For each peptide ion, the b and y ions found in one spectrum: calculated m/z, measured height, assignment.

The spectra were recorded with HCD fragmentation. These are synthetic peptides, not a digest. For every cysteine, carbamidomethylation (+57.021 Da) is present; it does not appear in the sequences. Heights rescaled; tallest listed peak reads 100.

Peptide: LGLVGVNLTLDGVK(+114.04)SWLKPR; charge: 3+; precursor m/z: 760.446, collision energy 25
pic 171.1128 intensité 2 "b2"
pic 272.1717 intensité 2 "y2"
pic 284.1969 intensité 19 "b3"
pic 383.2653 intensité 8 "b4"
pic 440.2867 intensité 4 "b5"
pic 514.8036 intensité 2 "y7(2+)"
pic 539.3552 intensité 3 "b6"
pic 592.8486 intensité 2 "y9(2+)"
pic 757.4279 intensité 8 "y12(2+)"
pic 813.9699 intensité 5 "y13(2+)"
pic 870.9914 intensité 30 "y14(2+)"
pic 920.5256 intensité 15 "y15(2+)"
pic 949.0363 intensité 100 "y16(2+)"
pic 998.5706 intensité 32 "y17(2+)"
pic 1055.1125 intensité 3 "y18(2+)"
pic 1083.6233 intensité 11 "y19(2+)"

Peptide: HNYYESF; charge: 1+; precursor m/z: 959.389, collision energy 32
pic 166.0863 intensité 6 "y1"
pic 252.1091 intensité 100 "b2"
pic 415.1725 intensité 45 "b3"
pic 578.2358 intensité 19 "b4"
pic 707.2784 intensité 16 "b5"

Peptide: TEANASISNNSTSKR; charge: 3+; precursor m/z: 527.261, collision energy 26
pic 231.0975 intensité 28 "b2"
pic 302.1347 intensité 5 "b3"
pic 416.1776 intensité 1 "b4"
pic 447.2254 intensité 5 "y8(2+)"
pic 487.2147 intensité 2 "b5"
pic 491.2936 intensité 1 "y4"
pic 503.7674 intensité 6 "y9(2+)"
pic 547.2834 intensité 20 "y10(2+)"
pic 578.3256 intensité 2 "y5"
pic 582.8020 intensité 16 "y11(2+)"
pic 639.8235 intensité 22 "y12(2+)"
pic 675.3420 intensité 100 "y13(2+)"
pic 692.3686 intensité 1 "y6"
pic 739.8633 intensité 9 "y14(2+)"
pic 806.4115 intensité 2 "y7"
pic 893.4435 intensité 7 "y8"
pic 1006.5276 intensité 2 "y9"
pic 1093.5596 intensité 1 "y10"

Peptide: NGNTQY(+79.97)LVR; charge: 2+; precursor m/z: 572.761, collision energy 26
pic 172.0717 intensité 28 "b2"
pic 175.1190 intensité 51 "y1"
pic 274.1874 intensité 24 "y2"
pic 286.1146 intensité 26 "b3"
pic 379.6835 intensité 6 "y5(2+)"
pic 387.1623 intensité 16 "b4"
pic 387.2714 intensité 27 "y3"
pic 430.2073 intensité 23 "y6(2+)"
pic 487.2288 intensité 16 "y7(2+)"
pic 515.2208 intensité 1 "b5"
pic 515.7395 intensité 11 "y8(2+)"
pic 630.3011 intensité 89 "y4"
pic 758.3597 intensité 59 "y5"
pic 859.4073 intensité 100 "y6"
pic 871.3346 intensité 2 "b7"
pic 973.4503 intensité 22 "y7"

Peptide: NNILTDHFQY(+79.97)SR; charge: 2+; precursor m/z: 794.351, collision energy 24
pic 175.1190 intensité 8 "y1"
pic 229.0931 intensité 50 "b2"
pic 342.1772 intensité 75 "b3"
pic 455.2613 intensité 26 "b4"
pic 505.1806 intensité 12 "y3"
pic 623.7662 intensité 56 "y9(2+)"
pic 633.2392 intensité 15 "y4"
pic 671.3359 intensité 13 "b6"
pic 680.3083 intensité 78 "y10(2+)"
pic 737.3298 intensité 14 "y11(2+)"
pic 780.3076 intensité 42 "y5"
pic 808.3948 intensité 13 "b7"
pic 917.3665 intensité 53 "y6"
pic 955.4632 intensité 15 "b8"
pic 1032.3934 intensité 27 "y7"
pic 1083.5217 intensité 11 "b9"
pic 1133.4412 intensité 100 "y8"
pic 1246.5253 intensité 72 "y9"

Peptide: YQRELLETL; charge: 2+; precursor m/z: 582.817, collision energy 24
pic 132.1019 intensité 20 "y1"
pic 233.1496 intensité 100 "y2"
pic 292.1292 intensité 6 "b2"
pic 345.6821 intensité 1 "b5(2+)"
pic 362.1922 intensité 12 "y3"
pic 402.2242 intensité 6 "b6(2+)"
pic 448.2303 intensité 4 "b3"
pic 466.7455 intensité 25 "b7(2+)"
pic 475.2762 intensité 4 "y4"
pic 517.2693 intensité 55 "b8(2+)"
pic 577.2729 intensité 4 "b4"
pic 690.3569 intensité 20 "b5"
pic 803.4410 intensité 42 "b6"
pic 873.5040 intensité 8 "y7"
pic 932.4836 intensité 81 "b7"
pic 1033.5312 intensité 16 "b8"

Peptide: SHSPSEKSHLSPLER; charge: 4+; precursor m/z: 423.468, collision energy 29
pic 175.1190 intensité 15 "y1"
pic 225.0982 intensité 47 "b2"
pic 257.6528 intensité 45 "y4(2+)"
pic 301.1689 intensité 8 "y5(2+)"
pic 304.1616 intensité 10 "y2"
pic 312.1302 intensité 19 "b3"
pic 313.1324 intensité 2 "b6(2+)"
pic 326.4860 intensité 5 "b9(3+)"
pic 364.1807 intensité 7 "b10(3+)"
pic 377.1799 intensité 2 "b7(2+)"
pic 393.1914 intensité 31 "b11(3+)"
pic 399.2192 intensité 2 "y10(3+)"
pic 417.2456 intensité 21 "y3"
pic 425.5423 intensité 4 "b12(3+)"
pic 460.5808 intensité 5 "y12(3+)"
pic 463.2370 intensité 3 "b13(3+)"
pic 489.2254 intensité 48 "b9(2+)"
pic 489.5914 intensité 7 "y13(3+)"
pic 496.2150 intensité 3 "b5"
pic 514.2984 intensité 100 "y4"
pic 533.8038 intensité 4 "y9(2+)"
pic 535.2778 intensité 5 "y14(3+)"
pic 545.7675 intensité 6 "b10(2+)"
pic 589.2834 intensité 7 "b11(2+)"
pic 601.3304 intensité 28 "y5"
pic 641.8411 intensité 5 "y11(2+)"
pic 690.3675 intensité 2 "y12(2+)"
pic 714.4145 intensité 13 "y6"
pic 753.3526 intensité 8 "b7"

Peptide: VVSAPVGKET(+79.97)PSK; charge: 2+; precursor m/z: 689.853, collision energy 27
pic 147.1128 intensité 12 "y1"
pic 199.1441 intensité 37 "b2"
pic 286.1761 intensité 22 "b3"
pic 331.1976 intensité 24 "y3"
pic 357.2133 intensité 10 "b4"
pic 511.7495 intensité 53 "y9(2+)"
pic 547.2681 intensité 19 "y10(2+)"
pic 590.7841 intensité 50 "y11(2+)"
pic 640.3183 intensité 60 "y12(2+)"
pic 826.3706 intensité 16 "y7"
pic 1022.4918 intensité 100 "y9"
pic 1180.5609 intensité 49 "y11"